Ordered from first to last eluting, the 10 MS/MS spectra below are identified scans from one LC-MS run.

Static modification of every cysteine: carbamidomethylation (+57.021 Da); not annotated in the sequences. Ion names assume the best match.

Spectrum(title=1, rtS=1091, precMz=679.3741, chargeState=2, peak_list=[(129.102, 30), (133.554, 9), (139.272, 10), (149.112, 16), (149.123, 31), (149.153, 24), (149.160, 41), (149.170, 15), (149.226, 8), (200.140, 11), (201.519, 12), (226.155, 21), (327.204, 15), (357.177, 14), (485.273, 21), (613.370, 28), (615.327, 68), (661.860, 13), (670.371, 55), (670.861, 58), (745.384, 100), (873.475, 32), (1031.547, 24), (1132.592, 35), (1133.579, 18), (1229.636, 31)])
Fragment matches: y7 745.384; y8 873.475; y10 1031.547; y11 1132.592; y12 1229.636; y12 2+ 615.327; b2 226.155; b3 327.204; b5 485.273; b6 613.370; p-H2O 2+ 670.371; p-NH3 2+ 670.861; internal AK 200.140; internal PTSA 357.177
Possible identities:
1) KPTSAKPSSTTPR, 90%
Calculated mass: 1356.7361 Da | Cleavages seen: 5 of 12 | Neutral mass: 1356.734 Da | Residues whose order the peaks leave open: S4-A5, P7-R13

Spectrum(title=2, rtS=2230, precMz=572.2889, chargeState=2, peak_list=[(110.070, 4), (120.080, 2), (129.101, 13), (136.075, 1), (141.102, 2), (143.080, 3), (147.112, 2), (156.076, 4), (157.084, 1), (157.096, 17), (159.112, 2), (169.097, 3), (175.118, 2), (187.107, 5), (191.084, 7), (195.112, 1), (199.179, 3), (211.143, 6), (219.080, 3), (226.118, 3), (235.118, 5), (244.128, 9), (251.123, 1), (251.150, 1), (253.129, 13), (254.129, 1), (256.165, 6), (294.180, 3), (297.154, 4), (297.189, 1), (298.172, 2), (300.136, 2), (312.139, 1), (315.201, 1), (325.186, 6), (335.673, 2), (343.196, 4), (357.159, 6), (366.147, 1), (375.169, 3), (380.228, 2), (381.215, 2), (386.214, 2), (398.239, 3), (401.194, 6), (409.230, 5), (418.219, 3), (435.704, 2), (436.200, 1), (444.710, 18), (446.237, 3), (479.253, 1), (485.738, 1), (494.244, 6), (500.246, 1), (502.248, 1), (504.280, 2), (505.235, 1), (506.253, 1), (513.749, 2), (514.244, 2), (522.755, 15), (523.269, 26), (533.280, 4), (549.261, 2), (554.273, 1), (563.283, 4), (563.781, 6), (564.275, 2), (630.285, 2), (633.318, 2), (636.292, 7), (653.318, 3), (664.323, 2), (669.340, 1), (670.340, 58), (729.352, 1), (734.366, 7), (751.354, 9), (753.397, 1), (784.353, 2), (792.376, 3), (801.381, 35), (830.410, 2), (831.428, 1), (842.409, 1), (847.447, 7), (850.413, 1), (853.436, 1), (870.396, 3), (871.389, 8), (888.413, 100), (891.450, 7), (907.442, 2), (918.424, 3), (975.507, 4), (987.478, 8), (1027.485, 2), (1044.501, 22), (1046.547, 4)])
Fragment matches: y1 156.076; y2 253.129; y3 409.230; y4 523.269; y5 670.340; y5 2+ 335.673; y6 801.381; y6 2+ 401.194; y7 888.413; y7 2+ 444.710; y8 987.478; y8 2+ 494.244; y9 1044.501; y9 2+ 522.755; b2 157.096; b3 256.165; b4 343.196; b8 891.450; y2-H2O 235.118; y5-NH3 653.318; y6-NH3 784.353; y7-H2O 870.396; y7-NH3 871.389; y7-H2O 2+ 435.704; y7-NH3 2+ 436.200; y9-NH3 1027.485; y9-H2O 2+ 513.749; y9-NH3 2+ 514.244; b4-H2O 325.186; a2 129.101; a4 315.201; p-H2O 2+ 563.283; p-NH3 2+ 563.781; internal VS-CO 159.112; internal VS-H2O 169.097; internal VS 187.107; internal SM-CO 191.084; internal SM 219.080; internal GVS-H2O 226.118; internal GVS 244.128; internal SMF 366.147; internal GVSM 375.169; internal FNR 418.219; internal MFNR 549.261; imm H 110.070; imm F 120.080
Possible identities:
1) VGVSMFNRPH, 99%
Calculated mass: 1142.5655 Da | Cleavages seen: 9 of 9 | Neutral mass: 1142.563 Da | Residues whose order the peaks leave open: none

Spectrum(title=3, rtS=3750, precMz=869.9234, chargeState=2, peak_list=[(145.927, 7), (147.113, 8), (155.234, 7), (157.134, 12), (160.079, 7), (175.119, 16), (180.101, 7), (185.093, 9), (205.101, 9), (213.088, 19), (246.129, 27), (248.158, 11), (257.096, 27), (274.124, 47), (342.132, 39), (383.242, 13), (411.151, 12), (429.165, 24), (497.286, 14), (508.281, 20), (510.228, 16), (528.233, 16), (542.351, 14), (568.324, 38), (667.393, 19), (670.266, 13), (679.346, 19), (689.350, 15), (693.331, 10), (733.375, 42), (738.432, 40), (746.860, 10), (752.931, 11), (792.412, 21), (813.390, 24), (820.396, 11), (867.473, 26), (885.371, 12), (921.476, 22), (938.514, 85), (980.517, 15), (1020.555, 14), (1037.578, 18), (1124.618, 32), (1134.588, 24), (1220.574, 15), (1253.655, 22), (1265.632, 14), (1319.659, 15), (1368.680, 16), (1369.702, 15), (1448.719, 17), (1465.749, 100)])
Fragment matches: y1 147.113; y3 383.242; y4 497.286; y5 568.324; y6 667.393; y7 738.432; y8 867.473; y9 938.514; y10 1037.578; y11 1124.618; y12 1253.655; y13 1368.680; y14 1465.749; y14 2+ 733.375; y15 2+ 813.390; b2 274.124; y9-NH3 921.476; y10-NH3 1020.555; y14-NH3 1448.719; a2 246.129; internal PD-CO 185.093; internal PD 213.088; internal PDE 342.132; internal PDES 429.165; internal PDESV 528.233
Possible identities:
1) ICPDESVAEAVANHVK, 99%
Calculated mass: 1737.8356 Da | Cleavages seen: 14 of 15 | Neutral mass: 1737.832 Da | Residues whose order the peaks leave open: H14-V15

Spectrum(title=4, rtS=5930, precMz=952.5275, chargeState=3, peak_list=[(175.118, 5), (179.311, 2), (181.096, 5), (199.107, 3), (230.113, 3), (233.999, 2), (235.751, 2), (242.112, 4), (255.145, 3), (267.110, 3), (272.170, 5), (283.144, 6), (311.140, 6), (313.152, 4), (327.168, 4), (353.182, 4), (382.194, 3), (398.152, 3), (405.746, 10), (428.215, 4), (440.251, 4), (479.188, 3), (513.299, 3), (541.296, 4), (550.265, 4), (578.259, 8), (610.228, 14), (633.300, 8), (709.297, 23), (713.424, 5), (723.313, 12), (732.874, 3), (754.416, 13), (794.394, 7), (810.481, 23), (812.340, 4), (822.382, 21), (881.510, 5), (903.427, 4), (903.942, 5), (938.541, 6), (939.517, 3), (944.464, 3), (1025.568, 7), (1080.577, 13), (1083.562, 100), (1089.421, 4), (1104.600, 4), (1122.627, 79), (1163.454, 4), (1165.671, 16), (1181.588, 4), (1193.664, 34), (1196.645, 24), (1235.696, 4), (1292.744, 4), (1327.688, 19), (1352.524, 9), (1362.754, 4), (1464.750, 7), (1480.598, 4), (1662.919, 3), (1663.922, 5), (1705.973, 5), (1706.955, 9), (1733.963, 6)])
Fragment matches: y1 175.118; y7 713.424; y8 810.481; y8 2+ 405.746; y9 881.510; y10 938.541; y11 1025.568; y11 2+ 513.299; y12 1122.627; y13 1235.696; y14 1292.744; y18 1662.919; b8 754.416; b12 1080.577; b13 1193.664; b19 1733.963; y12-H2O 1104.600; a13 1165.671; internal TAG 230.113; internal PSG 242.112; internal PSGA 313.152; internal PTAG 327.168; internal PASTA 428.215; internal PTAGL 440.251; internal PTATGL 541.296; y18 M+1 1663.922
Possible identities:
1) RPASTAGLPTAGLPTATGLPSGAPPGVATIR, 90%
Calculated mass: 2854.5665 Da | Cleavages seen: 12 of 30 | Neutral mass: 2854.561 Da | Residues whose order the peaks leave open: R1-L8, P9-G12, P14-T17, P25-I30

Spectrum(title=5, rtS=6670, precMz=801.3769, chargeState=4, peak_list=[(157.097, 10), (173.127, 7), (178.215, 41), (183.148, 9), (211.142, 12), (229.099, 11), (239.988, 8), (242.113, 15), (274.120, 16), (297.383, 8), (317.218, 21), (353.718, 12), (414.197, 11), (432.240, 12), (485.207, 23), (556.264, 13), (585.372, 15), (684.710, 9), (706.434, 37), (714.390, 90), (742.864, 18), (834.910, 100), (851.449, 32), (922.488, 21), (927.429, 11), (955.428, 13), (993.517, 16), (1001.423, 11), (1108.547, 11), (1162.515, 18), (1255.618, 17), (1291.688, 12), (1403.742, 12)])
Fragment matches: y6 714.390; y7 851.449; y8 922.488; y9 993.517; y10 1108.547; y11 1255.618; y13 2+ 742.864; y15 2+ 834.910; b3 274.120; b11 1162.515; internal IP-CO 183.148; internal IP 211.142; internal PSTQ 414.197; internal PETLD 556.264
Possible identities:
1) AAMFPETLDEGMQIPSTQFDAAHPTNVQR, 90%
Calculated mass: 3201.4859 Da | Cleavages seen: 10 of 28 | Neutral mass: 3201.478 Da | Residues whose order the peaks leave open: A1-M3, F4-G11, M12-I14, P15-S16, T17-Q18, P24-R29

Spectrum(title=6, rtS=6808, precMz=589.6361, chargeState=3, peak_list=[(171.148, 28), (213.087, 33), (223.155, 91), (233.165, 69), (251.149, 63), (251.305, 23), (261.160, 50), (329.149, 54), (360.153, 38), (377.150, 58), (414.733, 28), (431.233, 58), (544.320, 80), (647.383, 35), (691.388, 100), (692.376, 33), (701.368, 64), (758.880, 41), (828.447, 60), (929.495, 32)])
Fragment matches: y4 431.233; y5 544.320; y6 691.388; y7 828.447; y8 929.495; y12 2+ 701.368; y13 2+ 758.880; b2 251.149; a2 223.155; internal DP 213.087; internal FL-CO 233.165; internal FL 261.160; internal DPF 360.153
Possible identities:
1) HIDPFDLTHFLAQGR, 99%
Calculated mass: 1765.8900 Da | Cleavages seen: 7 of 14 | Neutral mass: 1765.886 Da | Residues whose order the peaks leave open: H1-I2, P4-L7, A12-R15

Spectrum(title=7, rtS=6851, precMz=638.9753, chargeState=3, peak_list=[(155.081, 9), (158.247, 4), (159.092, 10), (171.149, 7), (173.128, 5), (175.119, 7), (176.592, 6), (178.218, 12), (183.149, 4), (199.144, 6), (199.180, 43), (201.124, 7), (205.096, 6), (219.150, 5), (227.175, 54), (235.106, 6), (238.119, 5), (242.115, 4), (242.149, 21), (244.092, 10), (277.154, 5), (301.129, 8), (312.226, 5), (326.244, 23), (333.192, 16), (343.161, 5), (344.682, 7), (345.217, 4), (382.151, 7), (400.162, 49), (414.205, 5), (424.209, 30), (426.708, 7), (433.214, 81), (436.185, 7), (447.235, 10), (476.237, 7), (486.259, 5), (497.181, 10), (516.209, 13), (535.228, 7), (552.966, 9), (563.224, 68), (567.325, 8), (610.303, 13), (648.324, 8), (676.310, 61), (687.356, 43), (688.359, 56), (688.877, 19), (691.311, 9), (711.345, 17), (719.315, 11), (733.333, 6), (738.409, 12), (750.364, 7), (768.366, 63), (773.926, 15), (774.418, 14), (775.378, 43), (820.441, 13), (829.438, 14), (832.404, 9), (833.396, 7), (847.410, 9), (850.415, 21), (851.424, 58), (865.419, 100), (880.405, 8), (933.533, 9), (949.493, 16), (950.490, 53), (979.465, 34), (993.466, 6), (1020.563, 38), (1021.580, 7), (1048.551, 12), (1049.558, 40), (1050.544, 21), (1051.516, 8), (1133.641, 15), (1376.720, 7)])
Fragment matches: y2 333.192; y3 447.235; y4 610.303; y5 711.345; y6 768.366; y7 865.419; y7 2+ 433.214; b3 400.162; b4 563.224; b5 676.310; b6 775.378; b8 979.465; y6-H2O 750.364; y7-H2O 847.410; y7-H2O 2+ 424.209; b3-H2O 382.151; a2 235.106; a4 535.228; internal PG 155.081; internal FG 205.096; internal YI 277.154; internal HY 301.129; internal GTYN 436.185; internal PGTYNW 719.315; imm W 159.092
Possible identities:
1) DFHYIVFGAPGTYNWK, 99%
Calculated mass: 1913.9101 Da | Cleavages seen: 11 of 15 | Neutral mass: 1913.904 Da | Residues whose order the peaks leave open: D1-H3, F7-G8, W15-K16
Looks chimeric with: LLVVYPWTQR [z=2] - y1 175.119; b2 227.175; b3 326.244; y5 687.356; y6 850.415; y7 949.493; y8 1048.551

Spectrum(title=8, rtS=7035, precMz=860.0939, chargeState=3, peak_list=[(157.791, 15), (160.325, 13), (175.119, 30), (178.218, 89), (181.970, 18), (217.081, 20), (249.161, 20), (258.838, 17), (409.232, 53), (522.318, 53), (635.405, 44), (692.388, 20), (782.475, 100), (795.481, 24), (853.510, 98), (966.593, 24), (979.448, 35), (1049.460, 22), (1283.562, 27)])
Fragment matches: y1 175.119; y3 409.232; y4 522.318; y5 635.405; y6 782.475; y7 853.510; y8 966.593; b2 217.081; b11 1283.562
Possible identities:
1) DTSQTPLHCENLDTLAFILPHR, 90%
Calculated mass: 2577.2646 Da | Cleavages seen: 9 of 21 | Neutral mass: 2577.260 Da | Residues whose order the peaks leave open: D1-T2, S3-N11, L12-T14, P20-H21

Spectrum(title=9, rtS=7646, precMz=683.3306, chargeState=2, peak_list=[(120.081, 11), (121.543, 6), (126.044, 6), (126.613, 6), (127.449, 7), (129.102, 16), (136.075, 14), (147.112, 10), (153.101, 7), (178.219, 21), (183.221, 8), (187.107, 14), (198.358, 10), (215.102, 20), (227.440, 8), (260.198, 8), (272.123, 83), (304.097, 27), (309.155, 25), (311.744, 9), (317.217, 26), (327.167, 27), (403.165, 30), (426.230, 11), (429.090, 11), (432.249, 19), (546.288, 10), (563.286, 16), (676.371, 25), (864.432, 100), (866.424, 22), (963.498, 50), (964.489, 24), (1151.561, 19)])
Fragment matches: y1 147.112; y2 260.198; y3 317.217; y4 432.249; y5 563.286; y6 676.371; y8 864.432; y9 963.498; y11 1151.561; b2 215.102; b3 272.123; b4 403.165; y1-H2O 129.102; a2 187.107; internal DGM 304.097
Possible identities:
1) VDGMVGMLMDGLK, 99%
Calculated mass: 1364.6502 Da | Cleavages seen: 10 of 12 | Neutral mass: 1364.647 Da | Residues whose order the peaks leave open: V1-D2, G6-M7

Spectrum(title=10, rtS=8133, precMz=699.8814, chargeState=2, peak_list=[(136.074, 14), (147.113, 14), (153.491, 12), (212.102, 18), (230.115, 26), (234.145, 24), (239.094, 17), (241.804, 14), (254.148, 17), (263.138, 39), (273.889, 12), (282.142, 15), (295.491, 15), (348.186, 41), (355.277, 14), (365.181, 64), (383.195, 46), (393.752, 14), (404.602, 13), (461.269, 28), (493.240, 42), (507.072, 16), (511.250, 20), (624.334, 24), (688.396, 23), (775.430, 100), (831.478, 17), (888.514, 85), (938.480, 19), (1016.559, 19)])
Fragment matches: y1 147.113; y2 234.145; y3 348.186; y4 461.269; y6 688.396; y7 775.430; y8 888.514; y9 1016.559; b3 282.142; b4 383.195; b5 511.250; b6 624.334; b9 938.480; b4-H2O 365.181; b5-H2O 493.240; a3 254.148; internal TQ-H2O 212.102; internal TQ 230.115
Possible identities:
1) (pyro)-QGLTQLSNLLNSK, 99%
Calculated mass: 1397.7514 Da | Cleavages seen: 9 of 12 | Neutral mass: 1397.748 Da | Residues whose order the peaks leave open: Q1-L3, N8-L9

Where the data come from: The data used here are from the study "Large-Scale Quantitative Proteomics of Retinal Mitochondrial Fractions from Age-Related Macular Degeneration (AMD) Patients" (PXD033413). Source species: Homo sapiens. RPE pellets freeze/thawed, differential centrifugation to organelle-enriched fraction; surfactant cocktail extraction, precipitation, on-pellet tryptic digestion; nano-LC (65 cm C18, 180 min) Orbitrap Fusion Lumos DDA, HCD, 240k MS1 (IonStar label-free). Recorded for this sample: material: retinal pigment epithelium, organelle-enriched fraction; clinical group: no AMD (Minnesota Grading System stage 1). Enzyme used for proteolysis: trypsin. Instrument used: Orbitrap Fusion Lumos.